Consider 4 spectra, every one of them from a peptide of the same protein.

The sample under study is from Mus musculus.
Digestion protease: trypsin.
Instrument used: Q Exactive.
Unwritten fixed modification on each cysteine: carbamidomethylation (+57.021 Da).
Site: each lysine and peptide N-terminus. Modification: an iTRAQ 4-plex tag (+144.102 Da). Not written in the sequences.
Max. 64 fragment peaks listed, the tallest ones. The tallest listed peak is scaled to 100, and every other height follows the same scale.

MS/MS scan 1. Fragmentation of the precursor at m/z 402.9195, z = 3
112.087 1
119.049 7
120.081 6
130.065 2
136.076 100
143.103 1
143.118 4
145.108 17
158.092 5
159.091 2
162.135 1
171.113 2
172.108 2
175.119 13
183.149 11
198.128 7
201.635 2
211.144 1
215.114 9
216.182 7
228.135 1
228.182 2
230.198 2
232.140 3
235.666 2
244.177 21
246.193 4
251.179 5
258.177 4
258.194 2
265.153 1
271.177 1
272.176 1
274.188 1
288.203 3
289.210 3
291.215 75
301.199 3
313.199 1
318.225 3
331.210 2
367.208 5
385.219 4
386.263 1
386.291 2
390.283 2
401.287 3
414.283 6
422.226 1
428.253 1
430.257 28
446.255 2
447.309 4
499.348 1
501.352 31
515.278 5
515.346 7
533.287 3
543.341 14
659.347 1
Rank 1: VWIYPIK (prob. 90%)
Ions assigned:
  136.076 Imm-Y
  145.108 whole tag
  159.091 Imm-W
  183.149 internal PI-CO
  211.144 internal PI
  216.182 a(1)
  244.177 b(1)
  251.179 y(3) 2+
  274.188 y(1)-NH3
  291.215 y(1)
  386.291 y(2)-H2O
  430.257 b(2)
  501.352 y(3)
  515.346 a(3)
  543.341 b(3)

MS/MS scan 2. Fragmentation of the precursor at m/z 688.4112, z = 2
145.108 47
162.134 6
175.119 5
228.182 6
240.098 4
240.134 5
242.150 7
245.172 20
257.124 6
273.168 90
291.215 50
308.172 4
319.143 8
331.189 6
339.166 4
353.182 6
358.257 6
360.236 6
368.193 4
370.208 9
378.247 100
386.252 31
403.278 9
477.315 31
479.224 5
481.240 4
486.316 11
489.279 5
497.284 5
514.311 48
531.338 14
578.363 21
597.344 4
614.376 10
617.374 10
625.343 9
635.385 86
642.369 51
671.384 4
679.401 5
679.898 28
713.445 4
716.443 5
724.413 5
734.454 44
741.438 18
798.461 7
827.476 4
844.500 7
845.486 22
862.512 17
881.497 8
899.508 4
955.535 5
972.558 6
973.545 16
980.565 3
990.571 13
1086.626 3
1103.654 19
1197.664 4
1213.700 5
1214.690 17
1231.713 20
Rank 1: QLQQVGTVSK (prob. 99%)
Ions assigned:
  145.108 whole tag
  242.150 internal LQ
  245.172 a(1)
  257.124 internal QQ
  273.168 b(1)
  291.215 y(1)
  358.257 a(2)
  360.236 y(2)-H2O
  370.208 internal LQQ
  378.247 y(2)
  386.252 b(2)
  477.315 y(3)
  486.316 a(3)
  497.284 b(3)-NH3
  514.311 b(3)
  578.363 y(4)
  614.376 a(4)
  617.374 y(5)-H2O
  625.343 b(4)-NH3
  635.385 y(5)
  642.369 b(4)
  679.401 precursor-H2O 2+
  679.898 precursor-NH3 2+
  713.445 a(5)
  716.443 y(6)-H2O
  724.413 b(5)-NH3
  734.454 y(6)
  741.438 b(5)
  798.461 b(6)
  844.500 y(7)-H2O
  845.486 y(7)-NH3
  862.512 y(7)
  881.497 b(7)-H2O
  899.508 b(7)
  972.558 y(8)-H2O
  973.545 y(8)-NH3
  980.565 b(8)-H2O
  990.571 y(8)
  1086.626 y(9)-NH3
  1103.654 y(9)

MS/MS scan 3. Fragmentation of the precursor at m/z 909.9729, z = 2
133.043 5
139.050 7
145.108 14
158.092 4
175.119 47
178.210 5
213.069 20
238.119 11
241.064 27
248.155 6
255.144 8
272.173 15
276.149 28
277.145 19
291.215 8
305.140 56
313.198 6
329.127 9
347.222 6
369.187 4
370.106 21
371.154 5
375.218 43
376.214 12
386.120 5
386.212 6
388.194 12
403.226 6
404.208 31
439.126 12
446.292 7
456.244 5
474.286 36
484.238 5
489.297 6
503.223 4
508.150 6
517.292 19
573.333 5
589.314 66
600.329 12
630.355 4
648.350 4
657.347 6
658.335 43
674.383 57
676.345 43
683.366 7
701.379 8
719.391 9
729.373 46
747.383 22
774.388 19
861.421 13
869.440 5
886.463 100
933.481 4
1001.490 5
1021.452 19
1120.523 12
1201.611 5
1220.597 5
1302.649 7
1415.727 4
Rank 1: CVLTTVDPDTGIIDR (prob. 99%)
Ions assigned:
  133.043 Imm-C(cam)
  145.108 whole tag
  158.092 y(1)-NH3
  175.119 y(1)
  277.145 a(1)
  305.140 b(1)
  371.154 internal PDTG
  376.214 a(2)
  403.226 y(3)
  404.208 b(2)
  484.238 internal PDTGI
  489.297 a(3)
  517.292 b(3)
  573.333 y(5)
  600.329 b(4)-H2O
  674.383 y(6)
  701.379 b(5)-H2O
  719.391 b(5)
  869.440 y(8)-NH3
  886.463 y(8)
  933.481 b(7)
  1001.490 y(9)
  1201.611 y(11)
  1302.649 y(12)
  1415.727 y(13)

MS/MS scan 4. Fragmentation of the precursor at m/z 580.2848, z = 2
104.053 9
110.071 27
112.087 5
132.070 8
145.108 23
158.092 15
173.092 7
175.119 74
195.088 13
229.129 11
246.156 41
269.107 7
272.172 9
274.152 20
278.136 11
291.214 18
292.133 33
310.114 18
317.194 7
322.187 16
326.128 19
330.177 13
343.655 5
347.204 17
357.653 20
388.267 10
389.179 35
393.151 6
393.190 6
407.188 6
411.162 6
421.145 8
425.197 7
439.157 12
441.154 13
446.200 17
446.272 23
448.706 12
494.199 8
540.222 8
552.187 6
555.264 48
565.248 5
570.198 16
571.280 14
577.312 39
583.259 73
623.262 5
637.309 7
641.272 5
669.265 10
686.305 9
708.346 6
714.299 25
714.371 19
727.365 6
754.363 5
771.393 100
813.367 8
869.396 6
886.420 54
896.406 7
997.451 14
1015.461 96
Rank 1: EDGHMVTAR (prob. 99%)
Ions assigned:
  104.053 Imm-M
  110.071 Imm-H
  112.087 Imm-R-NH3
  145.108 whole tag
  158.092 y(1)-NH3
  173.092 internal TA
  175.119 y(1)
  195.088 internal GH
  229.129 y(2)-NH3
  246.156 y(2)
  269.107 internal HM
  274.152 b(1)
  292.133 b(4) 2+
  310.114 internal DGH
  326.128 internal GHM
  330.177 y(3)-NH3
  347.204 y(3)
  357.653 b(5) 2+
  389.179 b(2)
  407.188 b(6) 2+
  425.197 internal GHMV
  441.154 internal DGHM
  446.200 b(3)
  446.272 y(4)
  448.706 b(7)-H2O 2+
  555.264 a(4)
  565.248 b(4)-H2O
  571.280 precursor-H2O 2+
  577.312 y(5)
  583.259 b(4)
  686.305 a(5)
  714.299 b(5)
  714.371 y(6)
  754.363 y(7)-NH3
  771.393 y(7)
  813.367 b(6)
  869.396 y(8)-NH3
  886.420 y(8)
  896.406 b(7)-H2O

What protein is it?
Mitochondrial amidoxime reducing component 2 (Mtarc2, Q922Q1).

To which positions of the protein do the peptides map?
QLQQVGTVSK (50-59), VWIYPIK (60-66), EDGHMVTAR (98-106), CVLTTVDPDTGIIDR (274-288).

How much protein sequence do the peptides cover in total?
12% coverage, from 41 of 338 residues.